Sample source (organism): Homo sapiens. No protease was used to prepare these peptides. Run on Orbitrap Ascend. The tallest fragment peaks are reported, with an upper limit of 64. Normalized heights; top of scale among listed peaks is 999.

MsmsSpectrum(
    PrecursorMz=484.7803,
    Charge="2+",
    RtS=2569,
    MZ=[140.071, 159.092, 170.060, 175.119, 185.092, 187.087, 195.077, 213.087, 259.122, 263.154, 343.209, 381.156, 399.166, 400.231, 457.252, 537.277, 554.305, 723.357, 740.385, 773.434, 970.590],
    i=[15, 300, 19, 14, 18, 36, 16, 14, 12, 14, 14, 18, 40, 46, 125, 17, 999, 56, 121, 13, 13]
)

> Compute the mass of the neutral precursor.
Using (m/z − 1.00728) × 2, the mass is 967.546 Da.

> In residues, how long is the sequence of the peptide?
A total of 9 residues.

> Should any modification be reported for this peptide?
No reportable modification.

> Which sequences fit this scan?
#1 LTVTPNPAR (high)

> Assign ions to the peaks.
175.119 y1 +R | 343.209 y3 +PA | 457.252 y4 +N | 554.305 y5 +P | 537.277 y5-NH3

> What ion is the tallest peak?
m/z 554.305 is assigned as y5, that is, the last 5 residues (PNPAR), charge 1+.

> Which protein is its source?
Thioredoxin, mitochondrial (TXN2, Q99757), residues 42 to 50.